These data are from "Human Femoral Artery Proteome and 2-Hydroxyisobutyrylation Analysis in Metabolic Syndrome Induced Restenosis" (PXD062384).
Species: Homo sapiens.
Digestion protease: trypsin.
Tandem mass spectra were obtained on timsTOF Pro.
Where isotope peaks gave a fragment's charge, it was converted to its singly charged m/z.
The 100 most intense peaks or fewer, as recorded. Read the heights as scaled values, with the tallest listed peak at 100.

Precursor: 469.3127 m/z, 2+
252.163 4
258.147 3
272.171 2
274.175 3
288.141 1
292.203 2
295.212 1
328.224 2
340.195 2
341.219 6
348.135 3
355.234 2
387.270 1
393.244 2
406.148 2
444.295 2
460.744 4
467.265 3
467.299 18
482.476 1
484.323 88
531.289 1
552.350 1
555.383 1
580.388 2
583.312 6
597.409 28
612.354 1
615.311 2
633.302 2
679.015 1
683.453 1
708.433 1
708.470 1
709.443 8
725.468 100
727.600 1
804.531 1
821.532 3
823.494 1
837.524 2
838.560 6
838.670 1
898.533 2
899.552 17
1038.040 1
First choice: VLQIPLVR (prob. 99%)
PTMs: none; Molecular formula: C44H80N12O10; Mass error: -1.3 ppm; Share of listed intensity explained: 75%; Cleavages seen: 5 of 7; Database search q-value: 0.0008; Protein: Hemicentin-2 (HMCN2, Q8NDA2); Protein positions: 2814-2821; Taxon: Homo sapiens
Assignments: 725.47 y6; 484.32 y4; 597.41 y5; 467.30 y4-NH3; 838.56 y7; 341.22 b3; 821.53 y7-NH3; 580.39 y5-NH3; 355.23 internal LQI; 387.27 y3